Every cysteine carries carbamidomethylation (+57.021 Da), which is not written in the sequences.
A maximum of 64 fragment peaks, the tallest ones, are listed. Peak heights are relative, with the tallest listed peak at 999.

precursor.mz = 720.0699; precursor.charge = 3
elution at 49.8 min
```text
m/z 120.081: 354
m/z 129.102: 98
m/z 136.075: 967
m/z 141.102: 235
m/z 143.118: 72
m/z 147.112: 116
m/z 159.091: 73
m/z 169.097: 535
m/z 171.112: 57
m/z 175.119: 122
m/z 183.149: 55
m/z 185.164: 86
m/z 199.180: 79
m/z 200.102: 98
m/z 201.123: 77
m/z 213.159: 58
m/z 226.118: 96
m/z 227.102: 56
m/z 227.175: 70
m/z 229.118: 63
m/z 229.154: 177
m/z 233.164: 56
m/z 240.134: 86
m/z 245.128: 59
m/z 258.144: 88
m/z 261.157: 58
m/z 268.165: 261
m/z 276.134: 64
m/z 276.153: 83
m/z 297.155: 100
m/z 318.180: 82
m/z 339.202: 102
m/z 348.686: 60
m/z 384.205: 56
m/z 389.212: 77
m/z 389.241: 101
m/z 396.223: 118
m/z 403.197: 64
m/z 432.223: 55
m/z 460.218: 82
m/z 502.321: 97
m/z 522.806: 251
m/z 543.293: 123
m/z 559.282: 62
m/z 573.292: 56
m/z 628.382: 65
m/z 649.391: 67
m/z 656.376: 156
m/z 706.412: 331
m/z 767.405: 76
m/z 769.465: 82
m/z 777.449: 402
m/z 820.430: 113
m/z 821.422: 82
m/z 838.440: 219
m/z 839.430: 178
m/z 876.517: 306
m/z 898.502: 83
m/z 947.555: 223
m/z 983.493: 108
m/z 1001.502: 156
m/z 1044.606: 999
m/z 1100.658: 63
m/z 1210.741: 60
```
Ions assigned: 147.112 y1 +K | 276.153 y2 +E | 389.241 y3 +L | 502.321 y4 +L | 649.391 y5 +F | 706.412 y6 +G | 777.449 y7 +A | 876.517 y8 +V | 947.555 y9 +A | 1044.606 y10 +P | 522.806 y10^2 | 200.102 b2 +AQ | 767.405 b9 | 838.440 b10 +A | 1001.502 b11 +Y | 129.102 y1-18 | 258.144 y2-18 | 820.430 b10-18 | 983.493 b11-18 | 141.102 PA-28 internal | 143.118 AV-28 internal | 169.097 PA internal | 171.112 AV internal | 199.180 LL-28 internal | 226.118 GPA internal | 227.175 LL internal | 233.164 FL-28 internal | 240.134 PAA internal | 261.157 FL internal | 268.165 PAV internal | 276.134 AGF internal | 297.155 GPAA internal | 318.180 GFL internal | 339.202 PAVA internal | 396.223 PAVAG internal | 403.197 PAAY internal | 543.293 PAVAGF internal | 120.081 imm. F | 136.075 imm. Y
Best hit: AQGSVVGPAAYIPAVAGFLLEK, probability 99%
Modified residues: none
Formula: C101H160N24O28
Mass error: +2.1 ppm
Intensity explained: 79%
Bonds covered: 14 of 21
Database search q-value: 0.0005

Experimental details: Conditions of this sample: organism: Homo sapiens; material: ancient dental calculus; protein fraction: insoluble (GuHCl). The enzyme used for digestion was trypsin.